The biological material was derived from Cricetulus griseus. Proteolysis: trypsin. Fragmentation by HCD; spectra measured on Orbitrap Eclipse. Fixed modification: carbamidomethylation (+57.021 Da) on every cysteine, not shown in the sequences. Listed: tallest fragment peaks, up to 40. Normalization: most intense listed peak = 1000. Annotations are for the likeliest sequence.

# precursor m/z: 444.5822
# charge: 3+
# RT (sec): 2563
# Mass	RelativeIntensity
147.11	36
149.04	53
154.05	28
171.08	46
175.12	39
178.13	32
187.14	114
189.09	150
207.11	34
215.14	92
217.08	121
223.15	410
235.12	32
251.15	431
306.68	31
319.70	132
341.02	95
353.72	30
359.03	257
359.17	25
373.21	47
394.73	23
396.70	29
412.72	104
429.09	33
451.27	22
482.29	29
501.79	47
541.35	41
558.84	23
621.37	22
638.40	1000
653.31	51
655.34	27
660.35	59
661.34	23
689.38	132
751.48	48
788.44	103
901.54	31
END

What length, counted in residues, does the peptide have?
Residues: 12.

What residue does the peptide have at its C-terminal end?
K = lysine.

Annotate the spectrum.
147.11 (y1); 373.21 (y3); 689.38 (y6); 788.44 (y7); 394.73 (y7 2+); 901.54 (y8); 451.27 (y8 2+); 501.79 (y9 2+); 217.08 (b2); 189.09 (a2)

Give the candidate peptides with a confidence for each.
- SEITLVTSKPEK (near certain, 99%)

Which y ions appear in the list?
y1, y3, y6, y7, y8 and y9.